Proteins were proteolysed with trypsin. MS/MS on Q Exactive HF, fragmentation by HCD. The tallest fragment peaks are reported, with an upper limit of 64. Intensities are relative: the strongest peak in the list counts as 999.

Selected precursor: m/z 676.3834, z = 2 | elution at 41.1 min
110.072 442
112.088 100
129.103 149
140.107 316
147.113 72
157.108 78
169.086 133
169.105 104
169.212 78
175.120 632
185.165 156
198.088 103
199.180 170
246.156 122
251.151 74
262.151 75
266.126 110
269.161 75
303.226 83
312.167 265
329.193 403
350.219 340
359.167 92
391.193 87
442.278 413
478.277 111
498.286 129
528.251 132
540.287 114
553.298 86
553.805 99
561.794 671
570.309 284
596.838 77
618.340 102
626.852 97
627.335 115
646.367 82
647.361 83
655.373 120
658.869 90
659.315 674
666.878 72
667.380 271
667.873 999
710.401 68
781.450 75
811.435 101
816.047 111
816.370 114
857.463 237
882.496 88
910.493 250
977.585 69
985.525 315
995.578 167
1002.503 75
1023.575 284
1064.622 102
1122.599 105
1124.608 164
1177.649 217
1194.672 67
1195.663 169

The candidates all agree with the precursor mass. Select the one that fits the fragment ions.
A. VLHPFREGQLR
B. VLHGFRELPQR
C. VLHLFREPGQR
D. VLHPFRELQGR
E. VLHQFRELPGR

E = VLHQFRELPGR.

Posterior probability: 99%
What each peak is: immonium H = 110.072, immonium R-NH3 = 112.088, y1-H2O = 157.108, y1 = 175.120, a2 = 185.165, LH internal = 251.151, HQ internal = 266.126, y3-NH3 = 312.167, y3 = 329.193, b3 = 350.219, y4 = 442.278, b4 = 478.277, y9-NH3++ = 561.794, y9++ = 570.309, y10-NH3++ = 618.340, y10++ = 626.852, prec-H2O++ = 667.380, prec-NH3++ = 667.873, y6-NH3 = 710.401, b6 = 781.450, y7-NH3 = 857.463, a7 = 882.496, b7 = 910.493, y8-NH3 = 985.525, a8 = 995.578, b8 = 1023.575, b10 = 1177.649